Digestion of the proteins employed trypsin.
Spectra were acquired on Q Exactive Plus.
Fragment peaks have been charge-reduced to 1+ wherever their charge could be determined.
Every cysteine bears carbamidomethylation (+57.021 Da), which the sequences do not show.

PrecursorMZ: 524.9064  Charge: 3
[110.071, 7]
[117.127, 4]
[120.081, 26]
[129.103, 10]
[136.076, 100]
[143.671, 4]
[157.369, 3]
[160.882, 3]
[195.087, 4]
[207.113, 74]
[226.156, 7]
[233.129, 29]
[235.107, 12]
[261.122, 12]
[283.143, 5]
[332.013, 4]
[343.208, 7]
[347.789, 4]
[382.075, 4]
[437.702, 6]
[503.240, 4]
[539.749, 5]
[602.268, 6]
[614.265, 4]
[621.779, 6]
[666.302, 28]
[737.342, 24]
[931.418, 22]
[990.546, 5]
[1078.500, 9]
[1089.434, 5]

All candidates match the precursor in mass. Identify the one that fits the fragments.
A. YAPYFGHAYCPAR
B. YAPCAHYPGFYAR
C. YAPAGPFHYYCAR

Answer: A, YAPYFGHAYCPAR.

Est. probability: 99%
Annotation: 136.076 = imm(Y), 207.113 = a2, 233.129 = internal PY-CO, 666.302 = y5, 120.081 = imm(F), 737.342 = y6, 931.418 = y8, 261.122 = internal PY, 235.107 = b2, 343.208 = y3, 110.071 = imm(H), 602.268 = internal PYFGH, 437.702 = y7²⁺, 539.749 = y9²⁺, 503.240 = y4, 195.087 = internal GH